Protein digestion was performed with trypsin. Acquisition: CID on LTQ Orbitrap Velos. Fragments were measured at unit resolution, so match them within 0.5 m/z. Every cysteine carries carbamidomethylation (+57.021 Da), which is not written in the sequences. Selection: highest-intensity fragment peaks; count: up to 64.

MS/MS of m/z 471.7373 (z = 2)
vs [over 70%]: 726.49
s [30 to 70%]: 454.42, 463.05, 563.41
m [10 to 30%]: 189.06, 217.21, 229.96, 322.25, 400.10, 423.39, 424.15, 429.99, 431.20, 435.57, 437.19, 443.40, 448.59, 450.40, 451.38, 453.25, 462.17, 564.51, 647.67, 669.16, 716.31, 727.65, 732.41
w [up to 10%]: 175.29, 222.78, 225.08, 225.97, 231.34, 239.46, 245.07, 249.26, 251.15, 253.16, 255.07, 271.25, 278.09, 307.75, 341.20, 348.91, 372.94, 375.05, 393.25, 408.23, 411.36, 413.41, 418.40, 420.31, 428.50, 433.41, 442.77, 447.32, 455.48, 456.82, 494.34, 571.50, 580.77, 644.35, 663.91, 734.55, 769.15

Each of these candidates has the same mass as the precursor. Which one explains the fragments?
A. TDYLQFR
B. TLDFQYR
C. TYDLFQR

A fits best.

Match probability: 0.95
Peaks accounted for:
175.29	y1
217.21	b2
322.25	y2
450.40	y3
463.05	precursor-18(2+)
563.41	y4
564.51	y4 iso1
726.49	y5
727.65	y5 iso1